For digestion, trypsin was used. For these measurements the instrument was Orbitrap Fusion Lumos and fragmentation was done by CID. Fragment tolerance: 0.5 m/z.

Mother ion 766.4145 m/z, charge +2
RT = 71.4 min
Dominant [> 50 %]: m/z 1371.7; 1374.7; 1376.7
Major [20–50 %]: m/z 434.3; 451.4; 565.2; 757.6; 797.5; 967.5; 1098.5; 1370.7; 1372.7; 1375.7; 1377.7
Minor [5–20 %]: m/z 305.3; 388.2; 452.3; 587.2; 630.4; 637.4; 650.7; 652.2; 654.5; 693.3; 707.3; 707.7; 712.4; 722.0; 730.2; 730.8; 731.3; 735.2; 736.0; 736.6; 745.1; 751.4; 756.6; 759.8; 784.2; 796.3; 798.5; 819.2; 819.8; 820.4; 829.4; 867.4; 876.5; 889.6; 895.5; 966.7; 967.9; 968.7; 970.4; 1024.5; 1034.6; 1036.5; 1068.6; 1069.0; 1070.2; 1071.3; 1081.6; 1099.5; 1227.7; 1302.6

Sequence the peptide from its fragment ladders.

Precursor at m/z 766.4145 and 2+, hence neutral mass 1530.814 Da.

y-ion series, C-terminus onward, starting at 19.018 (water plus a proton):
y1 451.4: +432.4 = K(+304.21)
y2 637.4: +186.0 = W
y3 797.5: +160.1 = C(+57.02)
y5 967.5: +170.0 = a mass that would fit A + V, or G + L/I
y6 1098.5: +131.0 = M
From the last y ion up to MH+: 433.3 = E with the terminal +304.21

In the b series, reading runs from the N-terminus and begins at a proton (1.007):
b1 434.3: +433.3 = E with the terminal +304.21
b2 565.2: +130.9 = M
b4 735.2: +170.0 = a mass that would fit A + V, or G + L/I
b5 895.5: +160.3 = C(+57.02)
b6 1081.6: +186.1 = W
The last b ion falls 432.2 short of MH+ minus water, which corresponds to K(+304.21)

From these steps alone: [TMTpro]-EM<170.0>C[Carbamidomethyl]WK[TMTpro].

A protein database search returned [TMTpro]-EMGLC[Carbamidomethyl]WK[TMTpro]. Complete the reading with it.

170.0: GL, 170.106 by calculation
Calculated mass 1530.818 Da; observed 1530.814 Da.

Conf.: very likely
Matched peaks:
- y1, 451.4
- y2, 637.4
- y3, 797.5
- y5, 967.5
- y6, 1098.5
- b1, 434.3
- b2, 565.2
- b4, 735.2
- b5, 895.5
- b6, 1081.6
- precursor-H2O++, 757.6
- y1 isotope, 452.3
- y3 isotope, 798.5
- y6 isotope, 1099.5